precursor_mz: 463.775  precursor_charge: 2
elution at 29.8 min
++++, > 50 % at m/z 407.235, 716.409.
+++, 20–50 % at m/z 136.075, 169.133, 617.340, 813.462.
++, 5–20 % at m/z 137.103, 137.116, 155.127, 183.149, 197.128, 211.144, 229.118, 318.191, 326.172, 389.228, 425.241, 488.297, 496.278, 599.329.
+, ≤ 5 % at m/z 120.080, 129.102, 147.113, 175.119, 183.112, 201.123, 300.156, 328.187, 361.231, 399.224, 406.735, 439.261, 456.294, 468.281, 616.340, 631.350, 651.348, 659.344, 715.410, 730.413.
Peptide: LPVEVAYK[Label:13C(6)15N(2)] - 0.99
PTMs: a heavy SILAC label on K8
Share of listed intensity explained: 90%
Bonds covered: 7 of 7
Protein match: Plectin (PLEC, Q15149)
Location: 4198-4205
Protein's organism: Homo sapiens
Precursor neutral mass: 925.535 Da
Order not fixed by the main ion series: none
Ions assigned:
ion	m/z
y1	155.127
y2	318.191
y3	389.228
y4	488.297
y5	617.340
y6	716.409
y7	813.462
y7²⁺	407.235
b2	211.144
b4	439.261
y1-H2O	137.116
y5-H2O	599.329
a2	183.149
internal PV-CO	169.133
internal PV	197.128
internal VE-CO	201.123
internal VE	229.118
internal EVA	300.156
internal PVE	326.172
internal VEV	328.187
internal VEVA	399.224
internal PVEV	425.241
internal PVEVA	496.278
internal PVEVAY	659.344
imm Y	136.075

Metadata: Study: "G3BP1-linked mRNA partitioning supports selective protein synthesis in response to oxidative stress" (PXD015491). Source organism: Homo sapiens. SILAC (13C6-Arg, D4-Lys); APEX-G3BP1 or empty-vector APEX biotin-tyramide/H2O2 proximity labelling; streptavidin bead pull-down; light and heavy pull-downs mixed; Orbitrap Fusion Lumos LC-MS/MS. The protease used was trypsin. Note that the data were acquired on Orbitrap Fusion Lumos with HCD fragmentation.